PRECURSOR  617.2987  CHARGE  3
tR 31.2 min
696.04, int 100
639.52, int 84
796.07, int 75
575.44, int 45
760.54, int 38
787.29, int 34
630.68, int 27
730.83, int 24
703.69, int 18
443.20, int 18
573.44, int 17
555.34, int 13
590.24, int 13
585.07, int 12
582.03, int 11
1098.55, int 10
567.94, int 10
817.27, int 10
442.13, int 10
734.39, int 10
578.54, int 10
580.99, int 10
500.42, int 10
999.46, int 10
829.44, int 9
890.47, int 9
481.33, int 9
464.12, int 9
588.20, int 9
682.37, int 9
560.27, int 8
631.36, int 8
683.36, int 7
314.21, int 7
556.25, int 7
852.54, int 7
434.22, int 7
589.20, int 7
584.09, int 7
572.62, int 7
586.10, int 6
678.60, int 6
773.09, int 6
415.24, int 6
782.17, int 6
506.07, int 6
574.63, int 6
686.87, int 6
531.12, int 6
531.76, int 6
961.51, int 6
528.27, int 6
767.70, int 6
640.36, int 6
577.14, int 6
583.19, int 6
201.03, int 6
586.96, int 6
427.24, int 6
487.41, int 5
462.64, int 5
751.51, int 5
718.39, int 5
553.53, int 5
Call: QMAEIQSTAGVKPS[Formyl]C[Carbamidomethyl]SK
Estimated probability: 0.40
Competing matches: QMAEIQSTAGVKPSC[Carbamidomethyl]S[Formyl]K - 0.40; QMAEIQSTAGVKPSC[Carbamidomethyl]SR - 0.05
Source protein: Neurexin-1 (Nrxn1, Q9CS84) | Residues: 665-681
Peak annotations (top candidate): 314.21 -> b3-NH3, 442.13 -> b4-H2O, 443.20 -> b4-NH3, 500.42 -> b10-H2O(2+), 531.76 -> y10(2+), 555.34 -> b5-H2O, 573.44 -> b5, 574.63 -> b5 isotope, 575.44 -> y11(2+), 588.20 -> y5-H2O, 639.52 -> y12(2+), 696.04 -> y13(2+), 734.39 -> y6, 760.54 -> y14(2+), 796.07 -> y15(2+), 890.47 -> y8, 961.51 -> y9, 999.46 -> b10-H2O, 1098.55 -> b11-H2O

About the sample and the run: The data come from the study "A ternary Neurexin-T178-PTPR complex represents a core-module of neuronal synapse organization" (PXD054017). Organisms in this study: Mus musculus and Rattus norvegicus. The enzyme used for digestion was trypsin. The method of fragmentation was CID. Fragment tolerance: 0.5 m/z.